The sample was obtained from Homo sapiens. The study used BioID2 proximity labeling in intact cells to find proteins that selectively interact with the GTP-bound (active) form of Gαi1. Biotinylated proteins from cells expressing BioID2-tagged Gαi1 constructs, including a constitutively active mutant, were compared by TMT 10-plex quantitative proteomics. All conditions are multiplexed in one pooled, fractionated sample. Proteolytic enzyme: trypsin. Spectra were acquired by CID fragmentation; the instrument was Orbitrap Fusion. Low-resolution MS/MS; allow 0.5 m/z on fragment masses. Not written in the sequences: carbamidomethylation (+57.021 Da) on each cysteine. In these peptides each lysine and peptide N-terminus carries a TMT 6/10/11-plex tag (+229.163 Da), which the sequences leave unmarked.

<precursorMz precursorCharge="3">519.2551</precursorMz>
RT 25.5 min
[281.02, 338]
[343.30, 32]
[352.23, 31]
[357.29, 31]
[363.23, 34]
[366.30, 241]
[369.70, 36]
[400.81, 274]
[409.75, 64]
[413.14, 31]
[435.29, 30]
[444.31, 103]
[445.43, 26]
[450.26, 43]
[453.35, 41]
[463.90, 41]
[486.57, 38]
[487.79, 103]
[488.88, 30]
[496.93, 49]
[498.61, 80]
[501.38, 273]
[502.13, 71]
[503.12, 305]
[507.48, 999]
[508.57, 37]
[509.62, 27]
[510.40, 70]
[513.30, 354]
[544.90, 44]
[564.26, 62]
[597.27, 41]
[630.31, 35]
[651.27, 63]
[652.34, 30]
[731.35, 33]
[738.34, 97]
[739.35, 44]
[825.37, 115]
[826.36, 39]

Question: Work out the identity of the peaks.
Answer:
- y(3), 363.23
- b(5)^2+, 366.30
- y(7)^2+, 369.70
- b(6)-H2O^2+, 400.81
- b(6)^2+, 409.75
- y(8)^2+, 413.14
- b(7)-H2O^2+, 444.31
- y(4), 450.26
- b(7)^2+, 453.35
- y(9)^2+, 463.90
- b(8)-H2O^2+, 487.79
- p-H2O^3+, 513.30
- y(5), 564.26
- b(10)^2+, 597.27
- b(4), 630.31
- y(6), 651.27
- y(6) isotope, 652.34
- b(5), 731.35
- y(7), 738.34
- y(7) isotope, 739.35
- y(8), 825.37
- y(8) isotope, 826.36

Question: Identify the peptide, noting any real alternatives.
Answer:
  ASQNTSSSNSSTR, probability 99%